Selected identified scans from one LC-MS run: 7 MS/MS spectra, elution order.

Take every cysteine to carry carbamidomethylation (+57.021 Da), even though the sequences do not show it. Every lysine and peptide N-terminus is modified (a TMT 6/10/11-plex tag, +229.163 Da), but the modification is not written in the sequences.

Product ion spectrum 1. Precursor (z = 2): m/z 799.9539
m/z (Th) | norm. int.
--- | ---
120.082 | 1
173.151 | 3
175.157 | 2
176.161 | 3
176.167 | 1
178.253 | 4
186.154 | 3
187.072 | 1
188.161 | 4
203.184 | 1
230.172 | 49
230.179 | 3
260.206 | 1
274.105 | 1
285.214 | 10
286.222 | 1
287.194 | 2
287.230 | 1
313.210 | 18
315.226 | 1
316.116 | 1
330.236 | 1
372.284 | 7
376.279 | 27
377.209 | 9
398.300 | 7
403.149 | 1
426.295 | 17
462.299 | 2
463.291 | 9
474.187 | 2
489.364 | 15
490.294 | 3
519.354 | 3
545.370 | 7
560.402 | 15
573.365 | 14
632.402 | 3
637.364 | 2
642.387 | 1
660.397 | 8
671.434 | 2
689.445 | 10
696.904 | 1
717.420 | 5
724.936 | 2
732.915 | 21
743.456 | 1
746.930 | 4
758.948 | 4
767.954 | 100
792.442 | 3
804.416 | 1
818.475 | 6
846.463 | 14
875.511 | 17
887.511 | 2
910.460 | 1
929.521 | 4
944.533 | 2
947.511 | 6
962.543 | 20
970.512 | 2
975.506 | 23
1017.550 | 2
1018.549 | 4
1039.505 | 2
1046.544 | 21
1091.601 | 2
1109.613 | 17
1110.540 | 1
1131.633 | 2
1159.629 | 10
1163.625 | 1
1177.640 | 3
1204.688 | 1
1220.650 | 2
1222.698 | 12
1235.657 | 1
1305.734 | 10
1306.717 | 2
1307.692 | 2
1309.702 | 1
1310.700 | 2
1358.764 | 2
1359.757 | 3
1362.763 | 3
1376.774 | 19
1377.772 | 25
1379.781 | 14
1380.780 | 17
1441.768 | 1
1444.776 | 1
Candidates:
1) M(ox)LFSGEEALK	confident
Ions assigned: 376.279 (y1 +K) | 489.364 (y2 +L) | 560.402 (y3 +A) | 689.445 (y4 +E) | 875.511 (y6 +GE) | 962.543 (y7 +S) | 1109.613 (y8 +F) | 1222.698 (y9 +L) | 377.209 (b1 +M(ox)) | 490.294 (b2 +L) | 637.364 (b3 +F) | 910.460 (b6 +SGE) | 1039.505 (b7 +E) | 1110.540 (b8 +A) | 671.434 (y4-H2O) | 944.533 (y7-H2O) | 1091.601 (y8-H2O) | 1204.688 (y9-H2O) | 426.295 (b2-CH4SO) | 573.365 (b3-CH4SO) | 660.397 (b4-CH4SO) | 717.420 (b5-CH4SO) | 846.463 (b6-CH4SO) | 975.506 (b7-CH4SO) | 1046.544 (b8-CH4SO) | 1159.629 (b9-CH4SO) | 462.299 (a2) | 767.954 (precursor-CH4SO^2+) | 274.105 (internal SGE) | 316.116 (internal GEE) | 403.149 (internal SGEE) | 120.082 (imm(F)) | 230.172 (whole tag)

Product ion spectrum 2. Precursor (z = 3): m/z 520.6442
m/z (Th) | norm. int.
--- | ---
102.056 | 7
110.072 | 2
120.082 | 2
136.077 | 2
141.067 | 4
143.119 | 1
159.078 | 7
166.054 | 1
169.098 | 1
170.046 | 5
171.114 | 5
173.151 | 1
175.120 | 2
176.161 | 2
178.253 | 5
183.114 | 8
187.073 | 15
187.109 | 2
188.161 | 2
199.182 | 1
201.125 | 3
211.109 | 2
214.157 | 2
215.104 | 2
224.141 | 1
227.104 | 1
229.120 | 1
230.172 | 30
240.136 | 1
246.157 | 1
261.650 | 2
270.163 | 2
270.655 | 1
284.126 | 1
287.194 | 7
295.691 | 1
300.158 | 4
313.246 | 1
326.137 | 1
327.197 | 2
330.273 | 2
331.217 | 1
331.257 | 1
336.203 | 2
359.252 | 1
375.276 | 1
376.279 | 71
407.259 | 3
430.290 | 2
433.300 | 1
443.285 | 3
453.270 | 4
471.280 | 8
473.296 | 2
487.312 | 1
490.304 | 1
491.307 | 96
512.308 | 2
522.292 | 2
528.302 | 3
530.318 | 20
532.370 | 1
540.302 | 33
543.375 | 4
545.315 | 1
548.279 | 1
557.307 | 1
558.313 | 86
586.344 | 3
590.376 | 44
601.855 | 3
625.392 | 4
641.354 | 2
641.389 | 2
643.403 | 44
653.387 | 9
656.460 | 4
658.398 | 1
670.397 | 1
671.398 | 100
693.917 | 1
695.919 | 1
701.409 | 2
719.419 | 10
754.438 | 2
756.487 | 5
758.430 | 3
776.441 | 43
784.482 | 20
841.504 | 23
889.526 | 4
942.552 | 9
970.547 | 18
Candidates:
1) GPSSLLGEVDK	confident
Ions assigned: 376.279 (y1 +K) | 491.307 (y2 +D) | 246.157 (y2^2+) | 590.376 (y3 +V) | 295.691 (y3^2+) | 719.419 (y4 +E) | 776.441 (y5 +G) | 889.526 (y6 +L) | 287.194 (b1 +G) | 471.280 (b3 +PS) | 558.313 (b4 +S) | 671.398 (b5 +L) | 784.482 (b6 +L) | 841.504 (b7 +G) | 970.547 (b8 +E) | 359.252 (y1-NH3) | 473.296 (y2-H2O) | 701.409 (y4-H2O) | 758.430 (y5-H2O) | 453.270 (b3-H2O) | 540.302 (b4-H2O) | 653.387 (b5-H2O) | 443.285 (a3) | 530.318 (a4) | 643.403 (a5) | 756.487 (a6) | 942.552 (a8) | 143.119 (internal LG-CO) | 159.078 (internal GE-CO) | 171.114 (internal LG) | 183.114 (internal SL-H2O) | 187.073 (internal GE) | 187.109 (internal VD-CO) | 201.125 (internal SL) | 211.109 (internal EV-H2O) | 215.104 (internal VD) | 229.120 (internal EV) | 300.158 (internal LGE) | 102.056 (imm(E)) | 230.172 (whole tag)

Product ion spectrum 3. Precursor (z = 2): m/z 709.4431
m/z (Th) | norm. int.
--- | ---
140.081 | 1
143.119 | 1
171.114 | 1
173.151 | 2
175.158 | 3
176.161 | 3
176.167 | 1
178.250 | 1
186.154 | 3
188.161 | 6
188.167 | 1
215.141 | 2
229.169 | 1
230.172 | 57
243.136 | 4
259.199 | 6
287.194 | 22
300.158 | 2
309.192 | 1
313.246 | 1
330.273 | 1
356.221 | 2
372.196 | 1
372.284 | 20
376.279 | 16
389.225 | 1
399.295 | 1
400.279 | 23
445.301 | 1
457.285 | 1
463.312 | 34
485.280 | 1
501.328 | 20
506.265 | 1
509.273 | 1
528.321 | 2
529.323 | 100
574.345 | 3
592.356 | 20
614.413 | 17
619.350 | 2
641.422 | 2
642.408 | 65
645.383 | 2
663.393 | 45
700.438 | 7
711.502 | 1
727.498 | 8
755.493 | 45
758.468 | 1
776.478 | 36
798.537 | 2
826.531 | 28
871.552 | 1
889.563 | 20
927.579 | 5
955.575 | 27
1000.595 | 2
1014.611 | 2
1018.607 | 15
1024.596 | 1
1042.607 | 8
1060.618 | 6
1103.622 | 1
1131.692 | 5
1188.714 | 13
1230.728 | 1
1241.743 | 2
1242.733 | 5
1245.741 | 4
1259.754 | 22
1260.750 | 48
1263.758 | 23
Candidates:
1) GLEIIAESK	confident
Ions assigned: 376.279 (y1 +K) | 463.312 (y2 +S) | 592.356 (y3 +E) | 663.393 (y4 +A) | 776.478 (y5 +I) | 889.563 (y6 +I) | 1018.607 (y7 +E) | 1131.692 (y8 +L) | 287.194 (b1 +G) | 400.279 (b2 +L) | 529.323 (b3 +E) | 642.408 (b4 +I) | 755.493 (b5 +I) | 826.531 (b6 +A) | 955.575 (b7 +E) | 1042.607 (b8 +S) | 445.301 (y2-H2O) | 574.345 (y3-H2O) | 645.383 (y4-H2O) | 758.468 (y5-H2O) | 871.552 (y6-H2O) | 1000.595 (y7-H2O) | 1024.596 (b8-H2O) | 259.199 (a1) | 372.284 (a2) | 501.328 (a3) | 614.413 (a4) | 727.498 (a5) | 798.537 (a6) | 927.579 (a7) | 1014.611 (a8) | 700.438 (precursor-H2O^2+) | 215.141 (internal LE-CO) | 243.136 (internal LE) | 356.221 (internal LEI) | 230.172 (whole tag)

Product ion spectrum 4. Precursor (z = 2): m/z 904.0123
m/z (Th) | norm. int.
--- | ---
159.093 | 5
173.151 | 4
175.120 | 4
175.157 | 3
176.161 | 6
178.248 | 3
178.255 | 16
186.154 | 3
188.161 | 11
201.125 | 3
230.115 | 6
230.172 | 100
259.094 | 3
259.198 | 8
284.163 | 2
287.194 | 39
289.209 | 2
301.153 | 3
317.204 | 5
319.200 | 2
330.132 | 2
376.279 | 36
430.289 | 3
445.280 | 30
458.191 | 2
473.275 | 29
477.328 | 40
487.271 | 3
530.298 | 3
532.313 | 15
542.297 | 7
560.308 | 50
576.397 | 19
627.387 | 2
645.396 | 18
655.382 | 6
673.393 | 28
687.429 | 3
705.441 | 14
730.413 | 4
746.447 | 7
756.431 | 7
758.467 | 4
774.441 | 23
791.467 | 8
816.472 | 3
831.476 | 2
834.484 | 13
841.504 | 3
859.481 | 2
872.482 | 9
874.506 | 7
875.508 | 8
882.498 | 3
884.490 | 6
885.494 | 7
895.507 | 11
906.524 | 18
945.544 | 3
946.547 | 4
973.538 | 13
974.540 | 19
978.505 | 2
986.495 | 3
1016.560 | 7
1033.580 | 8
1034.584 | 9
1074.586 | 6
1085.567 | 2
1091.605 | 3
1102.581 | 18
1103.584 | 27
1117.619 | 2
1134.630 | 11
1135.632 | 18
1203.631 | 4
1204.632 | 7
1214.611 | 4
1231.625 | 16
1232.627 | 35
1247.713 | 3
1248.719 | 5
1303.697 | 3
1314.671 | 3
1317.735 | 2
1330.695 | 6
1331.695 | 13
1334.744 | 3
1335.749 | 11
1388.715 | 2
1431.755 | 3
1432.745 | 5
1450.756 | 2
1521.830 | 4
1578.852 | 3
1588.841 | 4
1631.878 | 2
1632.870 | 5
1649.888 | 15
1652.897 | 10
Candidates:
1) GWSLTQAEEVTK	confident
Ions assigned: 376.279 (y1 +K) | 477.328 (y2 +T) | 576.397 (y3 +V) | 705.441 (y4 +E) | 834.484 (y5 +E) | 1033.580 (y7 +QA) | 1134.630 (y8 +T) | 1247.713 (y9 +L) | 1334.744 (y10 +S) | 287.194 (b1 +G) | 473.275 (b2 +W) | 560.308 (b3 +S) | 673.393 (b4 +L) | 774.441 (b5 +T) | 973.538 (b7 +QA) | 1102.581 (b8 +E) | 1231.625 (b9 +E) | 1330.695 (b10 +V) | 1431.755 (b11 +T) | 687.429 (y4-H2O) | 816.472 (y5-H2O) | 1016.560 (y7-NH3) | 542.297 (b3-H2O) | 655.382 (b4-H2O) | 756.431 (b5-H2O) | 884.490 (b6-H2O) | 259.198 (a1) | 445.280 (a2) | 532.313 (a3) | 645.396 (a4) | 746.447 (a5) | 945.544 (a7) | 1074.586 (a8) | 1203.631 (a9) | 201.125 (internal SL) | 230.115 (internal TQ) | 259.094 (internal EE) | 301.153 (internal TQA) | 330.132 (internal AEE) | 458.191 (internal QAEE) | 159.093 (imm(W)) | 230.172 (whole tag) | 1034.584 (y7 isotope)

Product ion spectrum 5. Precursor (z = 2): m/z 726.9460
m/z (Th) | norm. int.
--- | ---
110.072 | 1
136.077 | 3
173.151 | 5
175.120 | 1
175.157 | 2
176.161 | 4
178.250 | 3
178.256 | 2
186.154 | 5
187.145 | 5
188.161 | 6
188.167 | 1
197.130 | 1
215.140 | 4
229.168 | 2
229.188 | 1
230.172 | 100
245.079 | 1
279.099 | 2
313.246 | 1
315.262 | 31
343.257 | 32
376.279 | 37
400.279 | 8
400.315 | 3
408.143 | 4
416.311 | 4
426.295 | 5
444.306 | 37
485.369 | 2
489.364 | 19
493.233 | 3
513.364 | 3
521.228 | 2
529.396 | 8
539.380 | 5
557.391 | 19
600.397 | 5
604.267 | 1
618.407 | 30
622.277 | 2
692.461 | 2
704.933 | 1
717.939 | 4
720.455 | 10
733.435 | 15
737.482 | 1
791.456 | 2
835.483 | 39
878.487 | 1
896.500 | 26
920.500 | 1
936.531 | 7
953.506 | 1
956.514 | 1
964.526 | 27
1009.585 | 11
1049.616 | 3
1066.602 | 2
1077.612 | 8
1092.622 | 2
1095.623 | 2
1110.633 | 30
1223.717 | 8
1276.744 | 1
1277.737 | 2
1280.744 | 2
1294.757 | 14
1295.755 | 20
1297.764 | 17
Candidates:
1) ITIYDEIK	confident
Ions assigned: 376.279 (y1 +K) | 489.364 (y2 +I) | 618.407 (y3 +E) | 733.435 (y4 +D) | 896.500 (y5 +Y) | 1009.585 (y6 +I) | 1110.633 (y7 +T) | 343.257 (b1 +I) | 444.306 (b2 +T) | 557.391 (b3 +I) | 720.455 (b4 +Y) | 835.483 (b5 +D) | 964.526 (b6 +E) | 1077.612 (b7 +I) | 600.397 (y3-H2O) | 878.487 (y5-H2O) | 1092.622 (y7-H2O) | 426.295 (b2-H2O) | 539.380 (b3-H2O) | 315.262 (a1) | 416.311 (a2) | 529.396 (a3) | 692.461 (a4) | 936.531 (a6) | 1049.616 (a7) | 717.939 (precursor-H2O^2+) | 187.145 (internal TI-CO) | 197.130 (internal TI-H2O) | 215.140 (internal TI) | 245.079 (internal DE) | 279.099 (internal YD) | 408.143 (internal YDE) | 493.233 (internal TIYD) | 521.228 (internal IYDE) | 136.077 (imm(Y)) | 230.172 (whole tag)

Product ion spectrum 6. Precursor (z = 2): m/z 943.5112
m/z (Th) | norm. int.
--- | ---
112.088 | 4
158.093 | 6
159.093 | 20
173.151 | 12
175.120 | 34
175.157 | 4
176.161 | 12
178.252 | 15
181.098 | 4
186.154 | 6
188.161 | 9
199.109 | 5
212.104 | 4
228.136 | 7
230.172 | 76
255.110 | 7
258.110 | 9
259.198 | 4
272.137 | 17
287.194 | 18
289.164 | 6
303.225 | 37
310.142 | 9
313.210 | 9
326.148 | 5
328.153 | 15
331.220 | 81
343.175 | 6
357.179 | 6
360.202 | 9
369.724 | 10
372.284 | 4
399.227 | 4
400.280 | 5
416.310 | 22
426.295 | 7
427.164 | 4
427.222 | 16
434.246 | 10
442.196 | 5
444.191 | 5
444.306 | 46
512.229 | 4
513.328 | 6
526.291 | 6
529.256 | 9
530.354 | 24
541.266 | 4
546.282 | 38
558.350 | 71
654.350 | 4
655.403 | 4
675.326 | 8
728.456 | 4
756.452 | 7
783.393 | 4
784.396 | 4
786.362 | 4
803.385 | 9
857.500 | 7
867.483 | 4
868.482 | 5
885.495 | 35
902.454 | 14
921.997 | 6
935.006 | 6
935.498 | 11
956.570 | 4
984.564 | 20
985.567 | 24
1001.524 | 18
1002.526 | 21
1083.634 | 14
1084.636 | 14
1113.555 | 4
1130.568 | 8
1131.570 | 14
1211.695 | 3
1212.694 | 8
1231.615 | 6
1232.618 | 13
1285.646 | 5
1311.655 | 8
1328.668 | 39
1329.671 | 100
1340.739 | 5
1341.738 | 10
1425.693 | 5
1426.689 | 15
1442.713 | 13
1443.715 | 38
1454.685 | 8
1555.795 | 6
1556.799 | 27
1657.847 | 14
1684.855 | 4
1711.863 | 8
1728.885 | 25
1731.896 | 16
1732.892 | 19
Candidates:
1) TLNPTEVVQEWANR	confident
Ions assigned: 175.120 (y1 +R) | 289.164 (y2 +N) | 360.202 (y3 +A) | 546.282 (y4 +W) | 675.326 (y5 +E) | 803.385 (y6 +Q) | 902.454 (y7 +V) | 1001.524 (y8 +V) | 1130.568 (y9 +E) | 1231.615 (y10 +T) | 1328.668 (y11 +P) | 1442.713 (y12 +N) | 1555.795 (y13 +L) | 331.220 (b1 +T) | 444.306 (b2 +L) | 558.350 (b3 +N) | 655.403 (b4 +P) | 756.452 (b5 +T) | 885.495 (b6 +E) | 984.564 (b7 +V) | 1083.634 (b8 +V) | 1211.695 (b9 +Q) | 1340.739 (b10 +E) | 158.093 (y1-NH3) | 272.137 (y2-NH3) | 343.175 (y3-NH3) | 529.256 (y4-NH3) | 786.362 (y6-NH3) | 1425.693 (y12-NH3) | 426.295 (b2-H2O) | 867.483 (b6-H2O) | 303.225 (a1) | 416.310 (a2) | 530.354 (a3) | 728.456 (a5) | 857.500 (a6) | 956.570 (a7) | 181.098 (internal PT-H2O) | 199.109 (internal PT) | 212.104 (internal NP) | 228.136 (internal LN) | 258.110 (internal QE) | 310.142 (internal PTE-H2O) | 328.153 (internal PTE) | 357.179 (internal VQE) | 427.222 (internal PTEV) | 442.196 (internal NPTE) | 444.191 (internal QEW) | 526.291 (internal PTEVV) | 654.350 (internal PTEVVQ) | 112.088 (imm(R-NH3)) | 159.093 (imm(W)) | 230.172 (whole tag) | 985.567 (b7 isotope) | 1002.526 (y8 isotope) | 1084.636 (b8 isotope)

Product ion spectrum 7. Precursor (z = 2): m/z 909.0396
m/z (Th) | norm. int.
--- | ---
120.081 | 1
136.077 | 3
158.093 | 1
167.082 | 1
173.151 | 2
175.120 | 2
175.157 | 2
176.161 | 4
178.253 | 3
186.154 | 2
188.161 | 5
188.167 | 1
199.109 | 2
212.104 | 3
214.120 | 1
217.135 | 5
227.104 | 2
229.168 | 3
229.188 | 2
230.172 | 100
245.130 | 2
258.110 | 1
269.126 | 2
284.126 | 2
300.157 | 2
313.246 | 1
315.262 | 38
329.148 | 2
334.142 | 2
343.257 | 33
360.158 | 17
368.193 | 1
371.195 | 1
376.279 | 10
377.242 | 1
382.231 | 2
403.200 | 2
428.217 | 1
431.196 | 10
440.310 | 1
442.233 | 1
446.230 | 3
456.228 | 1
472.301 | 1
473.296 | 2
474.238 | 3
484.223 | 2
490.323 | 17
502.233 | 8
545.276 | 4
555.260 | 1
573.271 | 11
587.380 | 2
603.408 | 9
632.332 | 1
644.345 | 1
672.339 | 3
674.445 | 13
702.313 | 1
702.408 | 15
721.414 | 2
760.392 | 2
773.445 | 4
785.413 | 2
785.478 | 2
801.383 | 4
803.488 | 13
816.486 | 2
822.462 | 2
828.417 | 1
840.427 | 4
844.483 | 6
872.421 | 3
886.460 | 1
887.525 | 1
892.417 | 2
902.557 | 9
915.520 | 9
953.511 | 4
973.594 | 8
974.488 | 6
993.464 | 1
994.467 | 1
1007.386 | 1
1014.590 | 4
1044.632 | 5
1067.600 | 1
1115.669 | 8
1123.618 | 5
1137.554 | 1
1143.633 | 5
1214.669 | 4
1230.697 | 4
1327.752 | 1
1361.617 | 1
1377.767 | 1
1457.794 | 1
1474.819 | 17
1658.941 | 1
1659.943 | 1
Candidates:
1) IPFDAAAVEAINK	confident
Ions assigned: 376.279 (y1 +K) | 490.323 (y2 +N) | 603.408 (y3 +I) | 674.445 (y4 +A) | 803.488 (y5 +E) | 902.557 (y6 +V) | 973.594 (y7 +A) | 1044.632 (y8 +A) | 1115.669 (y9 +A) | 1230.697 (y10 +D) | 1377.767 (y11 +F) | 1474.819 (y12 +P) | 343.257 (b1 +I) | 440.310 (b2 +P) | 587.380 (b3 +F) | 702.408 (b4 +D) | 773.445 (b5 +A) | 844.483 (b6 +A) | 915.520 (b7 +A) | 1014.590 (b8 +V) | 1143.633 (b9 +E) | 1214.669 (b10 +A) | 1327.752 (b11 +I) | 473.296 (y2-NH3) | 785.478 (y5-H2O) | 1457.794 (y12-NH3) | 315.262 (a1) | 816.486 (a6) | 887.525 (a7) | 214.120 (internal AAA) | 217.135 (internal PF-CO) | 245.130 (internal PF) | 258.110 (internal DAA) | 300.157 (internal AVE) | 329.148 (internal DAAA) | 334.142 (internal FDA) | 360.158 (internal PFD) | 371.195 (internal AAVE) | 428.217 (internal EAIN) | 431.196 (internal PFDA) | 502.233 (internal PFDAA) | 573.271 (internal PFDAAA) | 120.081 (imm(F)) | 230.172 (whole tag)

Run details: The sample material stems from Desulfitobacterium hafniense DCB-2. Sample details: strain: DCB-2; material: cells; extract: OFF-Gel peptide fraction; fraction: 02. Peptides were generated by digestion with trypsin. Tandem mass spectra were obtained on Orbitrap Fusion Lumos by means of HCD fragmentation.